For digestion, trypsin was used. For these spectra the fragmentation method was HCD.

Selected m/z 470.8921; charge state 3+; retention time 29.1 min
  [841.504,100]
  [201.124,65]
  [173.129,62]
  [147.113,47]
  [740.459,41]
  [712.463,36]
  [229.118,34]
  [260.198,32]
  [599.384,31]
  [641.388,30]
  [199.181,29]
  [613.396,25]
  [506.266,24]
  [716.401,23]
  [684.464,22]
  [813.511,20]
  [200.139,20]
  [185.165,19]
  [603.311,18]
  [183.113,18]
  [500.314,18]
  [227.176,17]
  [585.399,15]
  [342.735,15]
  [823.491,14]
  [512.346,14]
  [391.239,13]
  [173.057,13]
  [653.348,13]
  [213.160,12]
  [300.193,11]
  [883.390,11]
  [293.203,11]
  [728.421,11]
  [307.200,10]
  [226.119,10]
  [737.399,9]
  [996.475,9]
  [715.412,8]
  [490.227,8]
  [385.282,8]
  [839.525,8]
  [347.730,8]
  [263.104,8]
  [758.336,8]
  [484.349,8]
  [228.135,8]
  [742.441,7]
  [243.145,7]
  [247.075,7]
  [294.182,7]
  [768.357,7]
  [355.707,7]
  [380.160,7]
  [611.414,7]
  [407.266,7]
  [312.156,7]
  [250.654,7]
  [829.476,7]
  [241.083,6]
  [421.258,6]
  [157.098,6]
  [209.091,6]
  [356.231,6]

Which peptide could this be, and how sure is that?
GDNKLDDFDMLK (0.99)

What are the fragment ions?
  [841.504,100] [unknown]
  [201.124,65] [unknown]
  [173.129,62] [unknown]
  [147.113,47] [y1+]
  [740.459,41] [unknown]
  [712.463,36] [unknown]
  [229.118,34] [unknown]
  [260.198,32] [y2+]
  [599.384,31] [unknown]
  [641.388,30] [unknown]
  [199.181,29] [unknown]
  [613.396,25] [unknown]
  [506.266,24] [y4+]
  [716.401,23] [unknown]
  [684.464,22] [unknown]
  [813.511,20] [unknown]
  [200.139,20] [unknown]
  [185.165,19] [unknown]
  [603.311,18] [unknown]
  [183.113,18] [unknown]
  [500.314,18] [unknown]
  [227.176,17] [unknown]
  [585.399,15] [unknown]
  [342.735,15] [unknown]
  [823.491,14] [unknown]
  [512.346,14] [unknown]
  [391.239,13] [y3+]
  [173.057,13] [b2+]
  [653.348,13] [unknown]
  [213.160,12] [unknown]
  [300.193,11] [unknown]
  [883.390,11] [y7+]
  [293.203,11] [unknown]
  [728.421,11] [unknown]
  [307.200,10] [unknown]
  [226.119,10] [unknown]
  [737.399,9] [unknown]
  [996.475,9] [y8+]
  [715.412,8] [unknown]
  [490.227,8] [y8-NH3++]
  [385.282,8] [unknown]
  [839.525,8] [unknown]
  [347.730,8] [unknown]
  [263.104,8] [unknown]
  [758.336,8] [b7+]
  [484.349,8] [unknown]
  [228.135,8] [unknown]
  [742.441,7] [unknown]
  [243.145,7] [unknown]
  [247.075,7] [unknown]
  [294.182,7] [unknown]
  [768.357,7] [y6+]
  [355.707,7] [unknown]
  [380.160,7] [unknown]
  [611.414,7] [unknown]
  [407.266,7] [unknown]
  [312.156,7] [unknown]
  [250.654,7] [unknown]
  [829.476,7] [unknown]
  [241.083,6] [unknown]
  [421.258,6] [unknown]
  [157.098,6] [unknown]
  [209.091,6] [unknown]
  [356.231,6] [unknown]